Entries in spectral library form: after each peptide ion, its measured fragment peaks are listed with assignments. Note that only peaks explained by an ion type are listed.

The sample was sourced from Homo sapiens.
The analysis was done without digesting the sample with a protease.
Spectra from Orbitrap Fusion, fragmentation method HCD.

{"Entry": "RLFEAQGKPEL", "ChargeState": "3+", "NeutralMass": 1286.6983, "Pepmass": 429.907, "data": [[802.421,3,"b7"],[745.399,4,"b6"],[742.409,5,"y7"],[671.372,16,"y6"],[654.346,31,"y6-NH3"],[653.362,6,"y6-H2O"],[617.341,41,"b5"],[599.332,8,"b5-H2O"],[589.346,9,"a5"],[578.810,21,"b10++"],[570.302,5,"b10-NH3++"],[569.805,4,"b10-H2O++"],[546.304,100,"b4"],[543.315,62,"y5"],[529.279,4,"b4-NH3"],[528.293,5,"b4-H2O"],[518.309,25,"a4"],[486.293,4,"y4"],[417.261,46,"b3"],[412.220,3,"GKPE internal"],[389.266,18,"a3"],[373.204,3,"b6++"],[371.709,5,"y7++"],[363.195,4,"y7-NH3++"],[358.198,39,"y3"],[340.187,6,"y3-H2O"],[336.190,8,"y6++"],[327.185,7,"y6-H2O++"],[309.174,9,"b5++"],[273.656,6,"b4++"],[270.193,19,"b2"],[253.166,6,"b2-NH3"],[243.134,9,"y2-H2O"],[242.198,9,"a2"],[227.103,21,"PE internal"],[200.103,5,"AQ internal"],[199.108,13,"PE-CO internal"],[186.124,6,"GK internal"],[132.102,13,"y1"],[120.081,21,"Imm-F"],[112.087,5,"Imm-R-NH3"],[102.055,12,"Imm-E"],[101.071,10,"Imm-Q"]]}
Estimated confidence: 0.99

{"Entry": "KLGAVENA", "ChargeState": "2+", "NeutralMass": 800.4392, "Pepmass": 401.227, "data": [[712.398,36,"b7"],[695.372,8,"b7-NH3"],[598.356,54,"b6"],[580.346,4,"b6-H2O"],[570.361,6,"a6"],[469.313,75,"b5"],[441.319,22,"a5"],[415.183,4,"y4-NH3"],[392.715,17,"parent-NH3++"],[392.222,7,"parent-H2O++"],[370.245,30,"b4"],[356.703,8,"b7++"],[353.218,4,"b4-NH3"],[342.250,10,"a4"],[341.218,6,"LGAV internal"],[333.140,6,"y3"],[316.114,10,"y3-NH3"],[315.130,5,"y3-H2O"],[299.682,8,"b6++"],[299.208,6,"b3"],[244.093,6,"EN internal"],[242.186,9,"b2"],[242.150,9,"LGA internal"],[229.118,5,"VE internal"],[228.134,7,"GAV internal"],[226.082,10,"EN-H2O internal"],[224.176,6,"b2-H2O"],[214.191,6,"a2"],[204.098,27,"y2"],[187.071,27,"y2-NH3"],[171.113,9,"LG internal"],[143.118,4,"LG-CO internal"],[102.055,44,"Imm-E"],[101.107,4,"a1"],[90.055,34,"y1"],[87.055,32,"Imm-N"],[86.096,7,"Imm-L/I"],[84.081,100,"Imm-K-NH3"],[84.044,47,"Imm-E-H2O"],[72.081,48,"Imm-V"]]}
Estimated confidence: 0.99

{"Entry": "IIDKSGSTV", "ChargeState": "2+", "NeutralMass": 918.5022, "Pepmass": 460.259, "data": [[806.425,23,"y8"],[802.430,5,"b8"],[784.421,2,"b8-H2O"],[701.382,2,"b7"],[693.342,83,"y7"],[683.377,1,"b7-H2O"],[675.331,3,"y7-H2O"],[578.315,5,"y6"],[451.253,3,"parent-H2O++"],[450.220,2,"y5"],[444.245,1,"IDKS internal"],[432.210,1,"y5-H2O"],[401.719,2,"b8++"],[388.183,2,"DKSG internal"],[342.202,2,"b3"],[333.141,1,"SGST internal"],[331.161,2,"DKS internal"],[313.151,2,"DKS-H2O internal"],[244.129,5,"DK internal"],[227.176,23,"b2"],[219.134,5,"y2"],[201.123,2,"y2-H2O"],[199.181,46,"a2"],[145.061,1,"SG internal"],[118.086,9,"y1"],[86.096,100,"Imm-L/I"],[84.081,13,"Imm-K-NH3"]]}
Estimated confidence: 0.99